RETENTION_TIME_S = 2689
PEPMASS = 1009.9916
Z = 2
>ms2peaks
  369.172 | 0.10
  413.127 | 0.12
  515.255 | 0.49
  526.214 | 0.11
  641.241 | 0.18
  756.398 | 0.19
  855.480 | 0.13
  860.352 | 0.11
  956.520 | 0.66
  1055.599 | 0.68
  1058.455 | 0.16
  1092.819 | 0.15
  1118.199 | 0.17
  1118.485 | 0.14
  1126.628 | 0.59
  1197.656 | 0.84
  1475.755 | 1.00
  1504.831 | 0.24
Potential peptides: {"EEDGIDYAAVTVQLPGGER": 0.90}
Modified residues: none
Molecular formula: C86H135N23O33
Calculated mass: 2017.9593 Da
Explained intensity: 82%
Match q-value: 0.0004
Residues whose order the peaks leave open: E1-I5, D6-Y7, Q13-L14, P15-R19
Labelled peaks: 413.13 -> b4-H2O, 515.26 -> y5, 526.21 -> b5-H2O, 641.24 -> b6-H2O, 756.40 -> y7, 855.48 -> y8, 956.52 -> y9, 1055.60 -> y10, 1126.63 -> y11, 1197.66 -> y12, 1475.76 -> y14

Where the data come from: The sample under study is from Arabidopsis thaliana. Sample conditions: strain: Col-0; time: 2.5 weeks growth; medium: soil, 16 hour photoperiod. Protease for the digest: trypsin. Mass spectrometer used: Q Exactive.